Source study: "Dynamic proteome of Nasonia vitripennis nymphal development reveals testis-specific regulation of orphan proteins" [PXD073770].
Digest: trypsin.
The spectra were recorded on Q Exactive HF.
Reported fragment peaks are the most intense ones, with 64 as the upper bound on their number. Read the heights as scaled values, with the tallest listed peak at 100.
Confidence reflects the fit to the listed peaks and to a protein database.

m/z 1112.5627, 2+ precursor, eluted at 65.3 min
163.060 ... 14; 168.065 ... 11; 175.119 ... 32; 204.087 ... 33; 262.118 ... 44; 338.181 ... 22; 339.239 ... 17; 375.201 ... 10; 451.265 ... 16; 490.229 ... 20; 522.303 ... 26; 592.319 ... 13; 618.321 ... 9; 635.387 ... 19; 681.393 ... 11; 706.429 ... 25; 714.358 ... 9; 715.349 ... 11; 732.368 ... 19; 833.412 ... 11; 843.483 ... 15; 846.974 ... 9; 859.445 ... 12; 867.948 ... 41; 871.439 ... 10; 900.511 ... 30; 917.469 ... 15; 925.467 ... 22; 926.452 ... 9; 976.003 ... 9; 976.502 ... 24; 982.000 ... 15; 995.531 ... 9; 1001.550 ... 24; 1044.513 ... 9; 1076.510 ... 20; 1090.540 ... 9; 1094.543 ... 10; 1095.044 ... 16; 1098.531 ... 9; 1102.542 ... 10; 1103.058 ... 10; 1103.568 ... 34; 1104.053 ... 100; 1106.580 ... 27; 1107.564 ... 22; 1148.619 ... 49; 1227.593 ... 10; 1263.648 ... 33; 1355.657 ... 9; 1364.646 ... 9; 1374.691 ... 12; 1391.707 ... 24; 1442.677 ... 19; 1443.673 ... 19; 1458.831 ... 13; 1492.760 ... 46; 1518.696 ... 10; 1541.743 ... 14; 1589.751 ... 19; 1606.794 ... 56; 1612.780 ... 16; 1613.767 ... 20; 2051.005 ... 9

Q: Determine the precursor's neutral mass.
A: Neutral mass = 2 × (m/z − 1.00728) = 2223.111 Da.

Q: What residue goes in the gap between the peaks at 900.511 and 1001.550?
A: The residue mass of threonine (T) is 101.048, which matches the gap of 101.039.

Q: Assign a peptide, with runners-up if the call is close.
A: FNLDKNTQDFTGHALALYR - 99%

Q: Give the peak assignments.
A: 175.119 is y1+ | 262.118 is b2+ | 338.181 is y2+ | 375.201 is b3+ | 451.265 is y3+ | 490.229 is b4+ | 522.303 is y4+ | 618.321 is b5+ | 635.387 is y5+ | 706.429 is y6+ | 714.358 is b6-H2O+ | 732.368 is b6+ | 833.412 is b7+ | 843.483 is y7+ | 867.948 is y15++ | 900.511 is y8+ | 925.467 is y16++ | 982.000 is y17++ | 1001.550 is y9+ | 1076.510 is b9+ | 1104.053 is p-NH3++ | 1148.619 is y10+ | 1263.648 is y11+ | 1374.691 is y12-NH3+ | 1391.707 is y12+ | 1492.760 is y13+ | 1518.696 is b13+ | 1606.794 is y14+

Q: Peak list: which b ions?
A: b2, b3, b4, b5, b6, b7, b9 and b13.

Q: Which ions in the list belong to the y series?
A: y1, y2, y3, y4, y5, y6, y7, y8, y9, y10, y11, y12, y13, y14, y15, y16 and y17.